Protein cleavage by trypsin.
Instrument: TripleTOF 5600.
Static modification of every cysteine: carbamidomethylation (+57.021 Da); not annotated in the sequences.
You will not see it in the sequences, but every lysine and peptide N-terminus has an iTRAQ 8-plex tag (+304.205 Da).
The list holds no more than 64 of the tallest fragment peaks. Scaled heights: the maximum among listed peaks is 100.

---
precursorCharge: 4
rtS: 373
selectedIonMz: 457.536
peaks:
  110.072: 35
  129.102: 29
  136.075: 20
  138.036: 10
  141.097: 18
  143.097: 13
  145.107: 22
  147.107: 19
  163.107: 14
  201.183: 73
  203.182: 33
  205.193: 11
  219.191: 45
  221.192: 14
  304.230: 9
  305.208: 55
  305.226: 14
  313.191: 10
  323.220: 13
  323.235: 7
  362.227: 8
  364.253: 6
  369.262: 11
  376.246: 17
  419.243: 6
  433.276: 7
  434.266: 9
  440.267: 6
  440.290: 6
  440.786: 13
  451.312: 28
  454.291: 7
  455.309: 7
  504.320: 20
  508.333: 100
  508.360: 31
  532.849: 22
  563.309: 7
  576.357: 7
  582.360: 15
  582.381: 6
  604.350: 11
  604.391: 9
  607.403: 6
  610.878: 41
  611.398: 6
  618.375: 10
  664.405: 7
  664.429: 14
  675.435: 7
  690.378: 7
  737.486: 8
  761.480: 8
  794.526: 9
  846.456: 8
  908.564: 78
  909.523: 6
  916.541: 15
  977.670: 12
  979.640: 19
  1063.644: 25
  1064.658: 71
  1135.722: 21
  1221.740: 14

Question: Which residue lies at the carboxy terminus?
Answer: It is lysine (K).

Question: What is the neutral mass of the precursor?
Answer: 1826.115 Da, where the mass equals 4 times (m/z − 1.00728).

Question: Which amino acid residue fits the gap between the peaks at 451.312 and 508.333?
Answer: The separation is 57.021, consistent with glycine (G) at residue mass 57.021.

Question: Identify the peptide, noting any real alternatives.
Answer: KGNVGVGVGK
How sure: 99%
Alternative assignments: none found

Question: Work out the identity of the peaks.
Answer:
m/z 305.208: cleaved tag
m/z 369.262: b1²⁺
m/z 451.312: y1
m/z 504.320: b4²⁺
m/z 508.333: y2
m/z 582.381: b6²⁺
m/z 607.403: y3
m/z 610.878: b7²⁺
m/z 664.429: y4
m/z 794.526: b2
m/z 908.564: b3
m/z 1064.658: b5

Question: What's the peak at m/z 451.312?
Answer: The m/z 451.312 peak is y1, meaning the last residue (K), charge 1+.

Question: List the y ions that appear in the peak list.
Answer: y1, y2, y3 and y4.

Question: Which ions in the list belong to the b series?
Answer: b1, b2, b3, b4, b5, b6 and b7.

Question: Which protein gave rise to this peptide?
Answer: Small ribosomal subunit protein uS5c (Ahy_B10g101078, A0A444WYM2), residues 181 to 190 (shared; other genes: 1).